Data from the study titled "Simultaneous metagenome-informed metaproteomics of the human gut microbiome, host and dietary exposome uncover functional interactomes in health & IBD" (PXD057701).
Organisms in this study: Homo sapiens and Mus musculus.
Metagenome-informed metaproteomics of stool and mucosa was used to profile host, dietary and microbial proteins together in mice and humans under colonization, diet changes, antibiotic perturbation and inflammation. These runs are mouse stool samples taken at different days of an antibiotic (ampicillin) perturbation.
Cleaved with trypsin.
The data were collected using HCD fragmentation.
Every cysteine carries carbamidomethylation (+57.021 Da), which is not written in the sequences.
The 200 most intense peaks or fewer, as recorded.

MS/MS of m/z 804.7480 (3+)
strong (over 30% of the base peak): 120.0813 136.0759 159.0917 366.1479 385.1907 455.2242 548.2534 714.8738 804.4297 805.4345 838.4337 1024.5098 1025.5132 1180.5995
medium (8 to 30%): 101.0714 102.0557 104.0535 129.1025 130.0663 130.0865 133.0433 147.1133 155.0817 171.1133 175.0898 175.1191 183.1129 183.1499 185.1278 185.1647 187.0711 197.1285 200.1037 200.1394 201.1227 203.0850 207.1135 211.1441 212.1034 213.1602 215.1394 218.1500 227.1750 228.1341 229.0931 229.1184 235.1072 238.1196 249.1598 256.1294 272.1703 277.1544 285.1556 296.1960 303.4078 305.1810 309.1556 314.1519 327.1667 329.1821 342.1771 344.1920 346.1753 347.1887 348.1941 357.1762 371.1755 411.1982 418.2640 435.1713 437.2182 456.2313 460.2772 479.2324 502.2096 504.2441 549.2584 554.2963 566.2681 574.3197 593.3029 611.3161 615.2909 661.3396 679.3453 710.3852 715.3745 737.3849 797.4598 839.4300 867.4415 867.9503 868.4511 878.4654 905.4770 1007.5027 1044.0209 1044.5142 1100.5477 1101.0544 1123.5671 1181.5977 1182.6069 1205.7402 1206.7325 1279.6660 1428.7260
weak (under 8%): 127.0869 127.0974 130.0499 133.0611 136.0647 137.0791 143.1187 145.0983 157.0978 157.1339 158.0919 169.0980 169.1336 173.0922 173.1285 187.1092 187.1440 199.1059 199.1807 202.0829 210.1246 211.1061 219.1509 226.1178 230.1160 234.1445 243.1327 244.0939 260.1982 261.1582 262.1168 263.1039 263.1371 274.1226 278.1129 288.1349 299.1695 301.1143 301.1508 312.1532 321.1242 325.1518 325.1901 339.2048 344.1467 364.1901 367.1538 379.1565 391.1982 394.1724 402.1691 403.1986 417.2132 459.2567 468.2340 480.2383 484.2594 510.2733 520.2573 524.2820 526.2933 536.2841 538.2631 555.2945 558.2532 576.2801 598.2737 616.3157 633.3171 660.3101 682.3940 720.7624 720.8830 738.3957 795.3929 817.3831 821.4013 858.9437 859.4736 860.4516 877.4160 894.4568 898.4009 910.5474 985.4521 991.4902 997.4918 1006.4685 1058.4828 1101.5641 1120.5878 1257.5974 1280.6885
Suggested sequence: MAYLSIPGTAQVGVWTYNLEAK (0.99)
Modified residues: none | Molecular formula: C111H170N26O32S | Monoisotopic mass: 2411.2195 Da | Error: +1.1 ppm | Cleavages seen: 16 of 21 | Protein match: Calcium-activated chloride channel regulator 4A (Clca4a, Q6Q473) | Protein's organism: Mus musculus | Measured neutral mass: 2411.222 Da | Order not fixed by the main ion series: M1-A2, P7-Q11
Assigned peaks: 101.0714 is imm(Q) | 102.0557 is imm(E) | 104.0535 is imm(M) | 127.0869 is PG-CO internal | 129.1025 is y1-H2O | 130.0865 is y1-NH3 | 136.0759 is imm(Y) | 137.0791 is imm(Y) iso1 | 145.0983 is TA-CO internal | 147.1133 is y1 | 155.0817 is PG internal | 157.0978 is VG internal | 159.0917 is imm(W) | 173.0922 is TA internal | 175.0898 is a2 | 183.1499 is IP-CO internal | 200.1037 is AQ internal | 200.1394 is y2-H2O | 201.1227 is y2-NH3 | 203.0850 is b2 | 207.1135 is AY-CO internal | 211.1441 is IP internal | 215.1394 is LE-CO internal | 218.1500 is y2 | 219.1509 is y2 iso1 | 228.1341 is QV internal | 235.1072 is AY internal | 238.1196 is PGT-H2O internal | 243.1327 is LE internal | 249.1598 is YL-CO internal | 256.1294 is PGT internal | 277.1544 is YL internal | 278.1129 is YN internal | 285.1556 is QVG internal | 288.1349 is WT internal | 299.1695 is AQV internal | 301.1508 is TAQ internal | 327.1667 is PGTA internal | 329.1821 is y3-H2O | 347.1887 is y3 | 348.1941 is AYL internal | 357.1762 is NLE internal | 366.1479 is b3 | 367.1538 is b3 iso1 | 391.1982 is YNL internal | 455.2242 is PGTAQ internal | 456.2313 is PGTAQ internal iso1 | 460.2772 is y4 | 479.2324 is b4 | 480.2383 is b4 iso1 | 504.2441 is y8-NH3 2+ | 548.2534 is b5-H2O | 549.2584 is b5-H2O iso1 | 554.2963 is PGTAQV internal | 555.2945 is PGTAQV internal iso1 | 566.2681 is b5 | 574.3197 is y5 | 661.3396 is b6-H2O | 679.3453 is b6 | 737.3849 is y6 | 821.4013 is y7-NH3 | 838.4337 is y7 | 839.4300 is y7 iso1 | 858.9437 is y16-NH3 2+ | 867.4415 is y16 2+ | 867.9503 is y16 2+ iso1 | 868.4511 is y16 2+ iso2 | 1024.5098 is y8 | 1025.5132 is y8 iso1 | 1123.5671 is y9 | 1180.5995 is y10 | 1181.5977 is y10 iso1 | 1182.6069 is y10 iso2 | 1279.6660 is y11